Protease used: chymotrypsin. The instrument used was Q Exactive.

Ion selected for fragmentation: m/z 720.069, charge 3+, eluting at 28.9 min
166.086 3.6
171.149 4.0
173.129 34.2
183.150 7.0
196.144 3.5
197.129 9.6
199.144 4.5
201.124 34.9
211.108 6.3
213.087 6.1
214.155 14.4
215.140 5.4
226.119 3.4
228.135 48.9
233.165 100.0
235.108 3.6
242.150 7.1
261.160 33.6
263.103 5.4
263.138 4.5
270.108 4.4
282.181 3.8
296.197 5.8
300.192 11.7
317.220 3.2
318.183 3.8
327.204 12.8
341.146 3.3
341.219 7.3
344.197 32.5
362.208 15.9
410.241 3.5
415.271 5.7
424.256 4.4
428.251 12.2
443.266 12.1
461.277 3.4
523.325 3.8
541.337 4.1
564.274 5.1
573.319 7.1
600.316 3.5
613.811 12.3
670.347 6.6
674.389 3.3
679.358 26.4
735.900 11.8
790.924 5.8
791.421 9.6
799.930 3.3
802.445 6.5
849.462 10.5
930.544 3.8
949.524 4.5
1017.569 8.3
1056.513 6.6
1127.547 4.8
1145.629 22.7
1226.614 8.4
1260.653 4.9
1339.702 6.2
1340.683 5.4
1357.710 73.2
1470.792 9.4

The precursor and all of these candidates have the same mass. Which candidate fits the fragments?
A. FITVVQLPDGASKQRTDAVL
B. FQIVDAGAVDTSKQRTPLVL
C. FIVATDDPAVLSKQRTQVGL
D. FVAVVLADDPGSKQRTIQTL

Candidate A: FITVVQLPDGASKQRTDAVL.

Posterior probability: 99%
Explained peaks: 674.389 y6, 802.445 y7, 930.544 y8, 1017.569 y9, 1145.629 y11, 573.319 y11(2+), 1260.653 y12, 1357.710 y13, 679.358 y13(2+), 1470.792 y14, 735.900 y14(2+), 799.930 y15(2+), 849.462 y16(2+), 949.524 y18(2+), 261.160 b2, 362.208 b3, 461.277 b4, 1340.683 y13-NH3, 670.347 y13-H2O(2+), 790.924 y15-H2O(2+), 791.421 y15-NH3(2+), 344.197 b3-H2O, 443.266 b4-H2O, 233.165 a2, 171.149 int VV-CO, 173.129 int TV-CO, 197.129 int IT-H2O, 199.144 int VV, 201.124 int TV, 213.087 int PD, 214.155 int QL-CO, 215.140 int IT, 228.135 int VQ, 242.150 int QL, 270.108 int PDG, 282.181 int TVV-H2O, 300.192 int TVV, 327.204 int VVQ, 341.146 int PDGA, 341.219 int VQL, 428.251 int TVVQ